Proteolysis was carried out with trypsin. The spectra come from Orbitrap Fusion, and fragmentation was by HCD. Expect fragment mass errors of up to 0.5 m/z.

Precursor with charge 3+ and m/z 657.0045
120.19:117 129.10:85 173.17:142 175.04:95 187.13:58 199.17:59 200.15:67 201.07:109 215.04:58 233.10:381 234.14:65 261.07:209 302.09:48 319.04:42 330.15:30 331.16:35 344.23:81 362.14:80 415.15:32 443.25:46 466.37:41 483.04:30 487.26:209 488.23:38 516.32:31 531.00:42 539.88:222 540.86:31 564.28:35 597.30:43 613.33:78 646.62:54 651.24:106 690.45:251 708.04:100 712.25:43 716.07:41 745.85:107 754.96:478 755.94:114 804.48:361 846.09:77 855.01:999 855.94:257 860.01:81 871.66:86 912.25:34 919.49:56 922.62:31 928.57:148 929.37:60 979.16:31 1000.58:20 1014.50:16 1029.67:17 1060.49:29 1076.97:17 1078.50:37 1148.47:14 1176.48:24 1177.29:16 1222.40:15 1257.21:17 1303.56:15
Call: LFTVESVDLEFSN(deam)GVRR (highly likely, 95%)
Molecular formula: C87H137N23O29
Precursor mass error: -1.8 ppm
Explained intensity: 66%
Backbone bonds with an ion: 11 of 16
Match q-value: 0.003
Neutral mass: 1967.992 Da
Stretches of unproven order: S6-V7, E10-N13, G14-V15
Fragment annotation:
- y15++, 855.01
- y13++, 754.96
- a2, 233.10
- y14++, 804.48
- y12++, 690.45
- y9++, 539.88
- b2, 261.07
- y4, 487.26
- y16++, 928.57
- Imm-F, 120.19
- y13-H2O++, 745.85
- p-H2O+++, 651.24
- y1, 175.04
- b3-H2O, 344.23
- b3, 362.14
- y16-H2O++, 919.49
- b4-H2O, 443.25
- y10++, 597.30
- y4 M+1, 488.23
- y9, 1078.50
- y2, 331.16
- y8++, 483.04
- y9-H2O, 1060.49
- y10-NH3, 1176.48
- y10-NH3 M+1, 1177.29